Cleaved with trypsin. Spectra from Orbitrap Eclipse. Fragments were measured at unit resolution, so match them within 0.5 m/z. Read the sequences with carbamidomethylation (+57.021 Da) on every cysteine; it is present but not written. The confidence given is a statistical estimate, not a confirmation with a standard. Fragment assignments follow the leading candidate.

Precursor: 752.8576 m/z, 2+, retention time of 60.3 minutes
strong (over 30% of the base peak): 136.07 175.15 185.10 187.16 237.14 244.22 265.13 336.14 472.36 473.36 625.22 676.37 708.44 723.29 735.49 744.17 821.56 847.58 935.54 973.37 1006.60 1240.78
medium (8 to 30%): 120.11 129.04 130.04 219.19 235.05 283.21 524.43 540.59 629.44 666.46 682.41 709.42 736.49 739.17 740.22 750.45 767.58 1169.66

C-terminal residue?
Arginine (R)

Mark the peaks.
- imm F, 120.11
- imm Y, 136.07
- y1, 175.15
- a2, 237.14
- b2, 265.13
- b3, 336.14
- y4, 472.36
- y4 M+1, 473.36
- b6-H2O, 666.46
- precursor-H2O++, 744.17
- y7, 821.56
- y8, 935.54
- y9, 1006.60
- y10, 1169.66
- y11, 1240.78

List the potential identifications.
TYAYANSFDPSLR
Est. probability: 99%